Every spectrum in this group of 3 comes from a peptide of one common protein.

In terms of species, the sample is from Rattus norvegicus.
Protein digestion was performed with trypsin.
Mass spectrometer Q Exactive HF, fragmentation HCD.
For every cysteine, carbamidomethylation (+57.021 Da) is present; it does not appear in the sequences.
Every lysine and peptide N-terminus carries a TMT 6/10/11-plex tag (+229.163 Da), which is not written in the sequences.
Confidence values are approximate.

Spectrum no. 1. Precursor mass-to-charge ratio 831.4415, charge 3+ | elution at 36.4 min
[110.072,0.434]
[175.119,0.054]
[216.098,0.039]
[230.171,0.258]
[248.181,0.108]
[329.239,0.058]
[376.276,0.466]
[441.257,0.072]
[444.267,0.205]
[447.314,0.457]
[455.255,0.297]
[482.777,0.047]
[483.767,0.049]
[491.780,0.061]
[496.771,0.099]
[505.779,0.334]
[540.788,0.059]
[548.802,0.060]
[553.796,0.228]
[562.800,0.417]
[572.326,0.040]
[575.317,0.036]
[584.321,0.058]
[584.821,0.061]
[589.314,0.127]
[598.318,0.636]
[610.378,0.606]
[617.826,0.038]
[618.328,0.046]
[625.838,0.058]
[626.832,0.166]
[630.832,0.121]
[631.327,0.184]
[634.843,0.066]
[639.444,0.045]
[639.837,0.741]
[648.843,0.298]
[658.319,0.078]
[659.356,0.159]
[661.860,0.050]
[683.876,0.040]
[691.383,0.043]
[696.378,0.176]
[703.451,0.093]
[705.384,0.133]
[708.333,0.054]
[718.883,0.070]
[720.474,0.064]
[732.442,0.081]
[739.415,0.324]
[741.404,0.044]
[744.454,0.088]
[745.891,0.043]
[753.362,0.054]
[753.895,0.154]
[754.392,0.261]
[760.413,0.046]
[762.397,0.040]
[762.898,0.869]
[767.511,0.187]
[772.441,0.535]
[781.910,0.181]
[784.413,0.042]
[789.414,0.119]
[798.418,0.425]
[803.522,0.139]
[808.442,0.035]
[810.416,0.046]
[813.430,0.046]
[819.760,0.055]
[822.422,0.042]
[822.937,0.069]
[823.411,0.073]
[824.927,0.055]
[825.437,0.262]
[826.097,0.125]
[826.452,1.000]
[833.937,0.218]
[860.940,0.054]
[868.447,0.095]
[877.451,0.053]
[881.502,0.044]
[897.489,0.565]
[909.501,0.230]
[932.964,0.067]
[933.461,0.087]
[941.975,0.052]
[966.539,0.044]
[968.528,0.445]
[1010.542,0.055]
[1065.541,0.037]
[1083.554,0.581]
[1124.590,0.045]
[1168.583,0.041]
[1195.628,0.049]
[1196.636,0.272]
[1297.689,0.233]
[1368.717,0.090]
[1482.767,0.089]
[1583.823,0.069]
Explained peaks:
m/z 376.276: y1
m/z 447.314: y2
m/z 610.378: y3
m/z 739.415: y4
m/z 826.452: y5
m/z 897.489: y6
m/z 968.528: y7
m/z 1083.554: y8
m/z 1196.636: y9
m/z 1297.689: y10
m/z 1368.717: y11
m/z 1482.767: y12
m/z 1583.823: y13
m/z 860.940: y14(2+)
m/z 329.239: b1
m/z 444.267: b2
m/z 572.326: b3
m/z 659.356: b4
m/z 772.441: b5
m/z 909.501: b6
m/z 455.255: b6(2+)
m/z 1010.542: b7
m/z 505.779: b7(2+)
m/z 1124.590: b8
m/z 562.800: b8(2+)
m/z 1195.628: b9
m/z 598.318: b9(2+)
m/z 648.843: b10(2+)
m/z 705.384: b11(2+)
m/z 762.898: b12(2+)
m/z 798.418: b13(2+)
m/z 833.937: b14(2+)
m/z 877.451: b15(2+)
m/z 941.975: b16(2+)
m/z 808.442: y5-18
m/z 1065.541: y8-18
m/z 496.771: b7-18(2+)
m/z 553.796: b8-18(2+)
m/z 589.314: b9-18(2+)
m/z 639.837: b10-18(2+)
m/z 696.378: b11-18(2+)
m/z 753.895: b12-18(2+)
m/z 789.414: b13-18(2+)
m/z 824.927: b14-18(2+)
m/z 868.447: b15-18(2+)
m/z 932.964: b16-18(2+)
m/z 933.461: b16-17(2+)
m/z 881.502: a6
m/z 825.437: p-18(3+)
m/z 216.098: internal QS
m/z 110.072: imm. H
m/z 230.171: intact tag
m/z 754.392: b12-18(2+) M+1
Best match: VDQSLHTNATLDAASEYAK
Confidence: very high
Next best: none in contention

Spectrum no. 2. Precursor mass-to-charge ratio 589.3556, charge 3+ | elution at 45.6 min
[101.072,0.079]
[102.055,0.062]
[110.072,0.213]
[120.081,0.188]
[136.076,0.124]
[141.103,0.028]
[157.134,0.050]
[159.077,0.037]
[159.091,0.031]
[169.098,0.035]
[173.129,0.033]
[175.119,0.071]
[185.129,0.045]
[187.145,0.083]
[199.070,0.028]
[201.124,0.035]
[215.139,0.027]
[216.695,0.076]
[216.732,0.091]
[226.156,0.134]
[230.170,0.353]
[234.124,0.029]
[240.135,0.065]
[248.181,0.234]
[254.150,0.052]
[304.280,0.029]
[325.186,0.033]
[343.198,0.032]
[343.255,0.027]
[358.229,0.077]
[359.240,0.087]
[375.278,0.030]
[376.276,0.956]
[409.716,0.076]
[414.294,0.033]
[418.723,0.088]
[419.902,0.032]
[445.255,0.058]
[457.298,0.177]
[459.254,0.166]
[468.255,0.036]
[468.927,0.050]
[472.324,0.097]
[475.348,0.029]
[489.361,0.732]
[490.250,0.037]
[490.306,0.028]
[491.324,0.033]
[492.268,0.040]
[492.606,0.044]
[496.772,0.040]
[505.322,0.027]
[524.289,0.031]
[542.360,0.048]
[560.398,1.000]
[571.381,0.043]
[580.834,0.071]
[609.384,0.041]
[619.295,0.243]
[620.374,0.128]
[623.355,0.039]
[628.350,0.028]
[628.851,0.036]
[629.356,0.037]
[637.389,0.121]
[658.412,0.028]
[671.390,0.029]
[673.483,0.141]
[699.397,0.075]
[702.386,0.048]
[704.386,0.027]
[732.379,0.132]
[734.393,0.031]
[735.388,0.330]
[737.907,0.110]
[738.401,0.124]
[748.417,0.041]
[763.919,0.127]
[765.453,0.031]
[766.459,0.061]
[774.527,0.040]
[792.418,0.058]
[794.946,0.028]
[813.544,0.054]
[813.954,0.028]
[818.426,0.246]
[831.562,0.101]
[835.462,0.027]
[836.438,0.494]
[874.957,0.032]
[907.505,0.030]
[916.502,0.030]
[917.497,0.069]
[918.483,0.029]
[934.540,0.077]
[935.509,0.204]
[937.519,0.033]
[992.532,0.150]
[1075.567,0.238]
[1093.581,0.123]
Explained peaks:
m/z 376.276: y1
m/z 489.361: y2
m/z 560.398: y3
m/z 673.483: y4
m/z 774.527: y5
m/z 358.229: b1
m/z 457.298: b2
m/z 735.388: b4
m/z 836.438: b5
m/z 935.509: b6
m/z 992.532: b7
m/z 1093.581: b8
m/z 813.544: y6-18
m/z 818.426: b5-18
m/z 917.497: b6-18
m/z 918.483: b6-17
m/z 1075.567: b8-18
m/z 907.505: a6
m/z 157.134: internal IA-28
m/z 159.077: internal GT
m/z 173.129: internal TV-28
m/z 185.129: internal IA
m/z 187.145: internal TI-28
m/z 201.124: internal TV
m/z 215.139: internal TI
m/z 343.198: internal GTIA
m/z 101.072: imm. Q
m/z 136.076: imm. Y
m/z 230.170: intact tag
Best match: QVYDTVGTIALK
Confidence: very high
Next best: none in contention

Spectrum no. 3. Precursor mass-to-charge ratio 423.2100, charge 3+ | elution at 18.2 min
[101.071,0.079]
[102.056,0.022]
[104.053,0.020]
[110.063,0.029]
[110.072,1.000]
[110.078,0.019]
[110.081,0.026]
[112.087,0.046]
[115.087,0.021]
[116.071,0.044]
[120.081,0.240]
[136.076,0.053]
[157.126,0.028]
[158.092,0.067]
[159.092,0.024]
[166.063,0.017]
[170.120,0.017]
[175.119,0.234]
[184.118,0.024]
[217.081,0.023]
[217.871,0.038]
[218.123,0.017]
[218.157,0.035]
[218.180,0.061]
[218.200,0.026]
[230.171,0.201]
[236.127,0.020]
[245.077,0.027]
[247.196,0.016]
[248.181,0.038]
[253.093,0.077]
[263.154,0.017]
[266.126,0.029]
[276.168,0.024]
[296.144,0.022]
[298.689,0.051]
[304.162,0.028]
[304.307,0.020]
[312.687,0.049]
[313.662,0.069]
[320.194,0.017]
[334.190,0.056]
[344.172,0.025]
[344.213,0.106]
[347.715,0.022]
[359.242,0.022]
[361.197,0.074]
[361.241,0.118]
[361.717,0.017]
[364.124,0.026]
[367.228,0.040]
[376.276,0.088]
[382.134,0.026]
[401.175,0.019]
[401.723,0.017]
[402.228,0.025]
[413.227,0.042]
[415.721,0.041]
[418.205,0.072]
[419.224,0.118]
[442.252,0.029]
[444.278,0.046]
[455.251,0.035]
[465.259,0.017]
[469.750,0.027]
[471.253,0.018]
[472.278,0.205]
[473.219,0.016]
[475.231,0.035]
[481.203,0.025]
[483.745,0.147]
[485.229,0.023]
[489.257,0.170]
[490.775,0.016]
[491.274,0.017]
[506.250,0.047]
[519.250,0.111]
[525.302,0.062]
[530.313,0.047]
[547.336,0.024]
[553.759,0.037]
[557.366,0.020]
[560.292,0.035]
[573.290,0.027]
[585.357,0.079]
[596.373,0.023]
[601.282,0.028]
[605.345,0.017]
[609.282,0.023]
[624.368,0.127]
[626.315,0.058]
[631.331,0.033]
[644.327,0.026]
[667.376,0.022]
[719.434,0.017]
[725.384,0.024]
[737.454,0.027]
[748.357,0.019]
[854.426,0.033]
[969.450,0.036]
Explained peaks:
m/z 175.119: y1
m/z 276.168: y2
m/z 413.227: y3
m/z 560.292: y4
m/z 631.331: y5
m/z 506.250: b2
m/z 158.092: y1-17
m/z 442.252: b2-64
m/z 573.290: b3-64
m/z 644.327: b4-64
m/z 102.056: imm. E
m/z 104.053: imm. M
m/z 110.072: imm. H
m/z 112.087: imm. R-17
m/z 120.081: imm. F
m/z 230.171: intact tag
Best match: M[Oxidation]EMAFHTR
Confidence: high
Next best: none in contention

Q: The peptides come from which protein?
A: Neurolysin, mitochondrial (Nln, P42676).

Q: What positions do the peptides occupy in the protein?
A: QVYDTVGTIALK (70-81), MEMAFHTR (264-271), VDQSLHTNATLDAASEYAK (584-602).

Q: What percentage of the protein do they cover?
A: 39 of 704 residues covered (6%).